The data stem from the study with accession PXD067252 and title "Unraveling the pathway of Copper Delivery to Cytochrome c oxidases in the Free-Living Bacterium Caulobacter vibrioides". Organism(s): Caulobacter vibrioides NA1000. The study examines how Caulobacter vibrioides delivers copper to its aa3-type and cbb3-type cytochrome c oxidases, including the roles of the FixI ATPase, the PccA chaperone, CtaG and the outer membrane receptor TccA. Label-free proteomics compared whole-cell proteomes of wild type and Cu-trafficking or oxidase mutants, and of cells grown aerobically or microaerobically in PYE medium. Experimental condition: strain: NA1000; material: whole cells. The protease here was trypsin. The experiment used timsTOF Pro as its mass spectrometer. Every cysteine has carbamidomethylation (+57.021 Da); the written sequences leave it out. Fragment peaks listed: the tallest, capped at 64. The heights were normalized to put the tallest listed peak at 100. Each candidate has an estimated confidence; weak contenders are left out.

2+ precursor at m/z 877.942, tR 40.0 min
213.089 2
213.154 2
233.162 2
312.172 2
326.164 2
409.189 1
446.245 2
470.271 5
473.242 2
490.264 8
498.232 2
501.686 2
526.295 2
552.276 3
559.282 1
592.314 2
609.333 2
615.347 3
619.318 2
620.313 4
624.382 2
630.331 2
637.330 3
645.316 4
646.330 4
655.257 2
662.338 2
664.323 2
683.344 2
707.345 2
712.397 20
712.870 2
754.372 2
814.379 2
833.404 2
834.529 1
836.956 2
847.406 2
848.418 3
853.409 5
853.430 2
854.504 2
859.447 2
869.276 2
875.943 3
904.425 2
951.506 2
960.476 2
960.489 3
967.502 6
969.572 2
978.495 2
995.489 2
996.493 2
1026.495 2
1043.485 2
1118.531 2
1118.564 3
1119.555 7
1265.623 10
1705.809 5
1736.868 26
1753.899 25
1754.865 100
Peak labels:
- 615.347: y5
- 712.397: y6
- 859.447: y7
- 960.476: y8
- 1118.564: y10
- 1265.623: y11
- 490.264: b4
- 637.330: b5
- 1043.485: b9
- 754.372: y13-H2O++
- 213.089: b2-NH3
- 473.242: b4-NH3
- 619.318: b5-H2O
- 620.313: b5-NH3
- 707.345: b6-NH3
- 1754.865: precursor
Match: QTLFFSATM(ox)PPEITR
ID confidence: 0.90
Modifications: oxidation on M9
Theoretical neutral mass: 1753.8709 Da
Matched intensity: 50%
Cleavages seen: 6 of 14
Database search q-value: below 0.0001
Protein match: DEAD-box ATP-dependent RNA helicase RhpA (rhlB, A0A0H3C8I9)
Protein positions: 180-194
Organism: Caulobacter vibrioides
Precursor neutral mass: 1753.869 Da
Residues the ladder does not order: Q1-F4, S6-A7, P11-R15